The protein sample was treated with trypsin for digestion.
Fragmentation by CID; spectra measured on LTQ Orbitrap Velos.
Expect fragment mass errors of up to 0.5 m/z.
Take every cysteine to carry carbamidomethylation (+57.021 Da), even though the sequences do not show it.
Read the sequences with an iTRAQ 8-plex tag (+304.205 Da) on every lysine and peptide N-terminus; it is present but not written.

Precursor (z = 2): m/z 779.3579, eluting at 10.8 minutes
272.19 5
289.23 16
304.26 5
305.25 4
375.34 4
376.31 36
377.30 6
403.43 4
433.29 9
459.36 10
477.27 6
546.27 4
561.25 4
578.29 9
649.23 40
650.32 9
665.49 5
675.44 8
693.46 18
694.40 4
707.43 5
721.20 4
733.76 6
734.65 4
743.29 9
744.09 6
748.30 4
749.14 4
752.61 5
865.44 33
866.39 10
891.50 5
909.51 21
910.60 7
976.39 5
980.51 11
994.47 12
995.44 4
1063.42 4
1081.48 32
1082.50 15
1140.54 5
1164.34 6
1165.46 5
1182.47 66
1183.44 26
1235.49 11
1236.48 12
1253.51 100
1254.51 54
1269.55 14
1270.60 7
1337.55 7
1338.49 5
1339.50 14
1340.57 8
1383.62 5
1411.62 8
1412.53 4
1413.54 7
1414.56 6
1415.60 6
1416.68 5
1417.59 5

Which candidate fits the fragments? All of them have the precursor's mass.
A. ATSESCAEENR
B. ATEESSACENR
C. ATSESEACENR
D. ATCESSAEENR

C fits best.

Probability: 0.99
Fragment annotation:
y2-17 272.19
y2 289.23
b1 376.31
b1 iso1 377.30
y7^2 433.29
b2-18 459.36
b2 477.27
y4-17 561.25
y4 578.29
y5 649.23
y5 iso1 650.32
a4 665.49
b4-18 675.44
b4 693.46
b4 iso1 694.40
y7 865.44
y7 iso1 866.39
b6-18 891.50
b6 909.51
b6 iso1 910.60
y8-18 976.39
b7 980.51
y8 994.47
y8 iso1 995.44
y9-18 1063.42
y9 1081.48
y9 iso1 1082.50
b8 1140.54
y10 1182.47
y10 iso1 1183.44
b9 1269.55
b9 iso1 1270.60
b10 1383.62